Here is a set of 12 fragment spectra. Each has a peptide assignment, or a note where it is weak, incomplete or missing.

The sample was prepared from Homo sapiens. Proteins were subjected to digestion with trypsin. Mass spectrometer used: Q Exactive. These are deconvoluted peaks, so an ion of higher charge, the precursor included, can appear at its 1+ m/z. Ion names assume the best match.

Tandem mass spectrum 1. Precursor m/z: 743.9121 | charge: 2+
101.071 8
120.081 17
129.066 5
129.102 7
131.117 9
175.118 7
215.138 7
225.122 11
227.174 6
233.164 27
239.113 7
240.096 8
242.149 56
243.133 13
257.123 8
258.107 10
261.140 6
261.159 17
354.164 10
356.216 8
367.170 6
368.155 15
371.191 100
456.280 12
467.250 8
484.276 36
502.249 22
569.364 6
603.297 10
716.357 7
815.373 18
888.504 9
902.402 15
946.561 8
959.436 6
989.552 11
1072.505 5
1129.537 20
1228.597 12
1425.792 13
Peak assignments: 175.118 is y(1) +R, 888.504 is y(7), 989.552 is y(8) +T, 257.123 is b(2) +QQ, 239.113 is b(2)-H2O, 240.096 is b(2)-NH3, 367.170 is b(3)-H2O, 368.155 is b(3)-NH3, 101.071 is a(1)
Best candidate: QQQLTAMK(+43.01)VLQR (confidence 25%); QQQLTAMK(+43.01)VIQR (confidence 10%)
Measured neutral mass: 1485.810 Da

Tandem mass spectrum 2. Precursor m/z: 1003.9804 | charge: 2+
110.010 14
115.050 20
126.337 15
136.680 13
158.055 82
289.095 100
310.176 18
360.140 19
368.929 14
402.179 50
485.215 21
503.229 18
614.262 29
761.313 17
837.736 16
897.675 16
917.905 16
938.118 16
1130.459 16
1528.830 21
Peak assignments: 310.176 is y(2) +YK, 158.055 is b(1) +(+43.01)-N, 289.095 is b(2) +M, 402.179 is b(3) +L, 503.229 is b(4) +T, 761.313 is b(6) +EE, 485.215 is b(4)-H2O, 614.262 is b(5)-H2O, 360.140 is int(TEE)
Best candidate: (+43.01)-NMLTEELYGNTFQLYK (confidence 40%)
Measured neutral mass: 2005.946 Da

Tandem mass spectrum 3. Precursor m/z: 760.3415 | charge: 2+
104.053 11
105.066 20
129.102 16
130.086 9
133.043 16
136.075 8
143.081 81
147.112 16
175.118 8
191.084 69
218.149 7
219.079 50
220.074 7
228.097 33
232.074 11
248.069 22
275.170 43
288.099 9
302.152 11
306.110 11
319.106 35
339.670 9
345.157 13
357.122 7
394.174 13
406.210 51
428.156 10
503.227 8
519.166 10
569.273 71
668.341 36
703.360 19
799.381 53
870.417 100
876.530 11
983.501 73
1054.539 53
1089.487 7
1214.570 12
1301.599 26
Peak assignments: 147.112 is y(1) +K, 218.149 is y(2) +A, 275.170 is y(3) +G, 406.210 is y(4) +M, 569.273 is y(5) +Y, 668.341 is y(6) +V, 799.381 is y(7) +M, 870.417 is y(8) +A, 983.501 is y(9) +L, 1054.539 is y(10) +A, 1214.570 is y(11) +C(+57.02), 1301.599 is y(12) +S, 219.079 is b(2) +SM, 306.110 is b(3) +S, 129.102 is y(1)-H2O, 130.086 is y(1)-NH3, 288.099 is b(3)-H2O, 519.166 is b(5)-H2O, 191.084 is a(2), 220.074 is int(SC(+57.02)-CO), 232.074 is int(C(+57.02)A), 248.069 is int(SC(+57.02)), 302.152 is int(AMV), 319.106 is int(SC(+57.02)A), 345.157 is int(C(+57.02)AL), 394.174 is int(MVY), 104.053 is immonium M, 133.043 is immonium C(cam), 136.075 is immonium Y
Best candidate: SMSC(+57.02)ALAMVYMGAK (confidence 99%)
Mods: carbamidomethylation on C4; Elemental formula: C63H106N16O19S4; From protein: Serpin B6 (SERPINB6, P35237); Location: 33-46; Measured neutral mass: 1518.668 Da; Order not shown by the fragments: S1-M2

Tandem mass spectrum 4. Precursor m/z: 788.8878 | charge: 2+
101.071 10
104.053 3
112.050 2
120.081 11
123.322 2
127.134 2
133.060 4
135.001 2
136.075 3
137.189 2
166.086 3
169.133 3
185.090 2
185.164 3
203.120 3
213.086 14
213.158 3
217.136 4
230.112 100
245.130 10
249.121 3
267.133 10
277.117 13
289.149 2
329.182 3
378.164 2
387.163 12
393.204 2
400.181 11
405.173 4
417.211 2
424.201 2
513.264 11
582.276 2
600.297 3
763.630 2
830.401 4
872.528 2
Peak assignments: 133.060 is y(1) +N, 230.112 is y(2) +P, 329.182 is y(3) +V, 277.117 is b(2) +EF, 405.173 is b(3) +Q, 213.086 is y(2)-NH3, 387.163 is b(3)-H2O, 249.121 is a(2), 185.090 is int(PS), 400.181 is int(PSSQ), 513.264 is int(PSSQI), 600.297 is int(PSSQIS), 101.071 is immonium Q, 104.053 is immonium M, 120.081 is immonium F
Best candidate: EFQLPSSQISMVPN (confidence 70%)
Measured neutral mass: 1575.761 Da

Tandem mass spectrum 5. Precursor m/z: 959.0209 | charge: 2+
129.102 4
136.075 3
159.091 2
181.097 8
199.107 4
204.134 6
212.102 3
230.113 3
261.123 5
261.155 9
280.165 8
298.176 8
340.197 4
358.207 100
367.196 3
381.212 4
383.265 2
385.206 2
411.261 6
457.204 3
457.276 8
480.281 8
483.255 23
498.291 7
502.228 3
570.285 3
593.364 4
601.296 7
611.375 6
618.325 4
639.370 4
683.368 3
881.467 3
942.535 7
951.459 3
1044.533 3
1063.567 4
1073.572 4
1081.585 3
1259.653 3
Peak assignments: no ion series assigned
Best candidate: no reliable match
Measured neutral mass: 1916.027 Da

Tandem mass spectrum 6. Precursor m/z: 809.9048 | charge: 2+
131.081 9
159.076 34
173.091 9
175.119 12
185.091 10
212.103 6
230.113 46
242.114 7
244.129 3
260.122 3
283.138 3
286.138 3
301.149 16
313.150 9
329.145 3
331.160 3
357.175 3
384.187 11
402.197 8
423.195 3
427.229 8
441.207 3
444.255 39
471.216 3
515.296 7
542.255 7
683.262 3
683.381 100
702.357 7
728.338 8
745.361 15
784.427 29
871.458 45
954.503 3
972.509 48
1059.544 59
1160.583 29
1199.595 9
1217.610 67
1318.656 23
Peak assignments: 175.119 is y(1) +R, 444.255 is y(4) +PTA, 515.296 is y(5) +A, 683.381 is y(7) +PA, 784.427 is y(8) +T, 871.458 is y(9) +S, 972.509 is y(10) +T, 1059.544 is y(11) +S, 1160.583 is y(12) +T, 1217.610 is y(13) +G, 1318.656 is y(14) +T, 159.076 is b(2) +SA, 230.113 is b(3) +A, 301.149 is b(4) +A, 402.197 is b(5) +T, 427.229 is y(4)-NH3, 954.503 is y(10)-H2O, 1199.595 is y(13)-H2O, 212.103 is b(3)-H2O, 283.138 is b(4)-H2O, 384.187 is b(5)-H2O, 441.207 is b(6)-H2O, 542.255 is b(7)-H2O, 131.081 is a(2), 173.091 is int(AT), 242.114 is int(TGT-H2O), 244.129 is int(AAT), 260.122 is int(TGT), 286.138 is int(STP), 331.160 is int(ATGT), 357.175 is int(STPA)
Best candidate: SAAATGTSTSTPAAPTAR (confidence 99%)
Mods: none; Elemental formula: C65H111N21O27; From protein: Ribosomal L1 domain-containing protein 1 (RSL1D1, O76021); Location: 11-28; Measured neutral mass: 1617.795 Da; Order not shown by the fragments: S1-A2, P12-A13, P15-A17

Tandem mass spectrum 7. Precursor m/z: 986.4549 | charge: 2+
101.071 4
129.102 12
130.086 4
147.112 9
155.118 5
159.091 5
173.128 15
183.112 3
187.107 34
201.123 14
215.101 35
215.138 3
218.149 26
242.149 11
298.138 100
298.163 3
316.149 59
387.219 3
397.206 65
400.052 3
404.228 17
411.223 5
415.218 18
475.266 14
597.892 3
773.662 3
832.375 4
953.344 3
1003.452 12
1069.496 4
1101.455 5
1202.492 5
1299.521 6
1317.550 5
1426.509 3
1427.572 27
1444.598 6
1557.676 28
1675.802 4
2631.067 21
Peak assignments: 147.112 is y(1) +K, 218.149 is y(2) +A, 404.228 is y(3) +W, 475.266 is y(4) +A, 1101.455 is y(10), 1202.492 is y(11) +T, 1444.598 is y(13) +QN, 1557.676 is y(14) +L, 215.101 is b(2) +DV, 316.149 is b(3) +T, 415.218 is b(4) +V, 129.102 is y(1)-H2O, 130.086 is y(1)-NH3, 201.123 is y(2)-NH3, 1299.521 is y(12)-NH3, 1427.572 is y(13)-NH3, 298.138 is b(3)-H2O, 397.206 is b(4)-H2O, 187.107 is a(2), 242.149 is int(LQ), 101.071 is immonium Q, 159.091 is immonium W
Best candidate: DVTVLQNTDGN(-17.03)NNEAWAK (confidence 15%); DVTVLQNTDGNN(-17.03)NEAWAK (confidence 15%); DVTVLQNTDGNNN(-17.03)EAWAK (confidence 15%)
Measured neutral mass: 1970.895 Da

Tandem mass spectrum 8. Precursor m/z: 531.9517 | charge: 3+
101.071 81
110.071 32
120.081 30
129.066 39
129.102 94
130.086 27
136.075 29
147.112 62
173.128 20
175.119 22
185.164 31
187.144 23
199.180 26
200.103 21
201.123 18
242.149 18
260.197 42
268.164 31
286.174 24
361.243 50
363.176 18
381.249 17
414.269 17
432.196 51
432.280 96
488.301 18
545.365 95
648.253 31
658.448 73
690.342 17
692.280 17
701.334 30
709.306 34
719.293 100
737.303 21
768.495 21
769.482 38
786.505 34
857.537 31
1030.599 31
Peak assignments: 147.112 is y(1) +K, 260.197 is y(2) +L, 361.243 is y(3) +T, 432.280 is y(4) +A, 545.365 is y(5) +I, 658.448 is y(6) +L, 786.505 is y(7) +Q, 857.537 is y(8) +A, 129.066 is b(2) +AG, 363.176 is b(4) +PH, 737.303 is b(7) +C(+57.02)P(+15.99)T, 129.102 is y(1)-H2O, 130.086 is y(1)-NH3, 414.269 is y(4)-H2O, 768.495 is y(7)-H2O, 769.482 is y(7)-NH3, 719.293 is b(7)-H2O, 101.071 is a(2), 709.306 is a(7), 200.103 is int(AQ), 242.149 is int(QL), 268.164 is int(IAT-H2O), 286.174 is int(IAT), 110.071 is immonium H
Best candidate: AGPHC(+57.02)P(+15.99)TAQLIATLK (confidence 40%); AGPH(+15.99)C(+57.02)PTAQLIATLK (confidence 25%); AGP(+15.99)HC(+57.02)PTAQLIATLK (confidence 5%)
Measured neutral mass: 1592.833 Da

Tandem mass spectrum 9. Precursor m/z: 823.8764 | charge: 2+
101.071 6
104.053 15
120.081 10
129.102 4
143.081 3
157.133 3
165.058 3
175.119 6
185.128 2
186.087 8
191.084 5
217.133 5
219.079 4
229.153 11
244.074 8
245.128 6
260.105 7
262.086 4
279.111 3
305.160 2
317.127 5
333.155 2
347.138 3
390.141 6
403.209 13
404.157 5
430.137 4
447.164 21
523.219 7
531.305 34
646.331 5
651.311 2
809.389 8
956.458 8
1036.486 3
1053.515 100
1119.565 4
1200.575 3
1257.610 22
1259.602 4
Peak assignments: 175.119 is y(1) +R, 403.209 is y(3) +PM, 531.305 is y(4) +K, 646.331 is y(5) +D, 809.389 is y(6) +Y, 956.458 is y(7) +F, 1053.515 is y(8) +P, 1200.575 is y(9) +F, 1257.610 is y(10) +G, 262.086 is b(2) +(+43.01)-SM, 390.141 is b(3) +Q, 447.164 is b(4) +G, 1036.486 is y(8)-NH3, 244.074 is b(2)-H2O, 430.137 is b(4)-NH3, 186.087 is int(QG), 217.133 is int(FP-CO), 245.128 is int(FP), 260.105 is int(MQ), 317.127 is int(MQG), 333.155 is int(QGF), 523.219 is int(PFYD), 651.311 is int(PFYDK), 101.071 is immonium Q, 104.053 is immonium M, 120.081 is immonium F
Best candidate: (+43.01)-SMQGFPFYDKPMR (confidence 90%)
Mods: carbamylation on the N-terminus; Elemental formula: C74H107N19O20S2; From protein: U1 small nuclear ribonucleoprotein A (SNRPA, P09012); Location: 71-83; Measured neutral mass: 1645.738 Da; Order not shown by the fragments: S1-M2, P11-M12

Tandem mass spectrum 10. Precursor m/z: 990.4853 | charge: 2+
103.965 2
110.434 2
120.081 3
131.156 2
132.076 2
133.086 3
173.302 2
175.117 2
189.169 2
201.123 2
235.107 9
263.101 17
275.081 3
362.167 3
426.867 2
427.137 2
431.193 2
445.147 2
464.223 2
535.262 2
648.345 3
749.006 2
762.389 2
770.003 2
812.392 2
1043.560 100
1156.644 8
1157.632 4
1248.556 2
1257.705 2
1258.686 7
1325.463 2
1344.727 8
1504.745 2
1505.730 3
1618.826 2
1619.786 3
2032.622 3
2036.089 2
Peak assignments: 175.117 is y(1) +R, 464.223 is y(3) +SW(+15.99), 535.262 is y(4) +A, 648.345 is y(5) +L, 762.389 is y(6) +N, 1043.560 is y(9) +PAL, 1156.644 is y(10) +L, 1257.705 is y(11) +T, 1344.727 is y(12) +S, 1504.745 is y(13) +C(+57.02), 1618.826 is y(14) +N, 263.101 is b(2) +DF, 362.167 is b(3) +V, 235.107 is a(2), 275.081 is int(NC(+57.02)), 120.081 is immonium F
Best candidate: DFVNC(+57.02)STLPALNLASW(+15.99)R (confidence 75%)
Measured neutral mass: 1978.956 Da

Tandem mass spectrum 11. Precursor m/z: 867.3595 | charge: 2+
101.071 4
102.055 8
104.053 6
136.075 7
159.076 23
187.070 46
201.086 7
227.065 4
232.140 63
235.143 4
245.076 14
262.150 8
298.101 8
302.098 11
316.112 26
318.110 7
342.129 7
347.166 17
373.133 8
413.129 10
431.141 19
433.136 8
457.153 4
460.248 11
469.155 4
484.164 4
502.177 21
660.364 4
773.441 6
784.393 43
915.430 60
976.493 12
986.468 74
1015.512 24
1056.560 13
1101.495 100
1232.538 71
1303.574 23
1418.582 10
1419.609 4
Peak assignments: 232.140 is y(2) +GR, 347.166 is y(3) +D, 460.248 is y(4) +L, 784.393 is y(8), 915.430 is y(9) +M, 986.468 is y(10) +A, 1101.495 is y(11) +D, 1232.538 is y(12) +M, 1303.574 is y(13) +A, 187.070 is b(2) +DA, 316.112 is b(3) +E, 431.141 is b(4) +D, 502.177 is b(5) +A, 298.101 is b(3)-H2O, 413.129 is b(4)-H2O, 484.164 is b(5)-H2O, 159.076 is a(2), 201.086 is int(AE), 227.065 is int(ED-H2O), 245.076 is int(ED), 318.110 is int(DAM), 433.136 is int(DAMD), 102.055 is immonium E, 104.053 is immonium M
Best candidate: DAEDAMDAMD(-18.01)GAVLDGR (confidence 85%)
Mods: dehydration on D10; Elemental formula: C68H108N20O29S2; From protein: Serine/arginine-rich splicing factor 2 (SRSF2, Q01130); Location: 67-83; Measured neutral mass: 1732.704 Da; Order not shown by the fragments: D1-A2, D10-V13, G16-R17

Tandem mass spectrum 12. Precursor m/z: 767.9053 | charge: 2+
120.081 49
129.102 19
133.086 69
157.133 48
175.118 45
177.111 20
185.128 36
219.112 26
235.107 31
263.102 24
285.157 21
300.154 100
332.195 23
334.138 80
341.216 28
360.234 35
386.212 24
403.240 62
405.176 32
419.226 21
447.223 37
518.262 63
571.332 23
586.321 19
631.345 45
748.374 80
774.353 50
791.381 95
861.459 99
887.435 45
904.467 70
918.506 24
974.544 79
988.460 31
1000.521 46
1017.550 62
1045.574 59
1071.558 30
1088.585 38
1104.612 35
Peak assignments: 175.118 is y(1) +R, 403.240 is y(3) +GK(+43.01), 791.381 is y(6) +C(+57.02)LD, 1088.585 is y(9) +ALL, 185.128 is b(2) +LA, 300.154 is b(3) +D, 447.223 is b(4) +F, 518.262 is b(5) +A, 631.345 is b(6) +L, 1017.550 is b(9) +LC(+57.02)L, 386.212 is y(3)-NH3, 774.353 is y(6)-NH3, 887.435 is y(7)-NH3, 1000.521 is y(8)-NH3, 1071.558 is y(9)-NH3, 157.133 is a(2), 419.226 is a(4), 219.112 is int(FA), 235.107 is int(DF-CO), 263.102 is int(DF), 332.195 is int(FAL), 334.138 is int(ADF), 405.176 is int(ADFA), 120.081 is immonium F
Best candidate: LADFALLC(+57.02)LDGK(+43.01)R (confidence 90%)
Mods: carbamidomethylation on C8 and carbamylation on K12; Elemental formula: C67H111N19O20S; From protein: Lactotransferrin (LTF, P02788); Location: 587-599; Measured neutral mass: 1533.796 Da; Order not shown by the fragments: L1-A2, C8-L9, G11-K12